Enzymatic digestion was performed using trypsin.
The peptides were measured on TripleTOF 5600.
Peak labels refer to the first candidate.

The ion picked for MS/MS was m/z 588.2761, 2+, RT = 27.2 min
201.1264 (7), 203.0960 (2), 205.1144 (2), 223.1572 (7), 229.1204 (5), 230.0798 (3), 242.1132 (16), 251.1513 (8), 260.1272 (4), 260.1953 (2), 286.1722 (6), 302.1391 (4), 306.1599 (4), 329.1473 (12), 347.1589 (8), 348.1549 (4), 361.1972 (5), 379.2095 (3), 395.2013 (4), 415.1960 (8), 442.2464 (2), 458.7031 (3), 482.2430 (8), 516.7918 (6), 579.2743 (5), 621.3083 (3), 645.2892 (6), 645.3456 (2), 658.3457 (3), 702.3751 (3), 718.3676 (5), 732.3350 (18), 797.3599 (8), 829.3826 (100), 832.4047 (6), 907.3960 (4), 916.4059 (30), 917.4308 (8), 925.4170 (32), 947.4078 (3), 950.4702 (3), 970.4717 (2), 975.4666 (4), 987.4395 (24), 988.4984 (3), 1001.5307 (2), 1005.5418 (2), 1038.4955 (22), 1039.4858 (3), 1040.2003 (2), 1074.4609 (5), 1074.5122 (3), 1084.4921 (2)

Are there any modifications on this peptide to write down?
No, there is none to report.

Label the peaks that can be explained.
395.2013 → y3
482.2430 → y4
645.2892 → y5
732.3350 → y6
829.3826 → y7
415.1960 → y7++
916.4059 → y8
458.7031 → y8++
987.4395 → y9
260.1272 → b3
347.1589 → b4
242.1132 → b3-H2O
329.1473 → b4-H2O
579.2743 → precursor-H2O++
348.1549 → internal PSY

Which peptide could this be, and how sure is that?
TSASPSYSGYR (0.90)

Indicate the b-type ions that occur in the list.
b3 and b4.

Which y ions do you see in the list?
y3, y4, y5, y6, y7, y8 and y9.

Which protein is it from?
IF rod domain-containing protein (LOC110527484, A0A8L0DN32), residues 64 to 74 (shared; other genes: 4).

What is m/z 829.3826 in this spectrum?
m/z 829.3826: y7, the last 7 residues (PSYSGYR), charge 1+.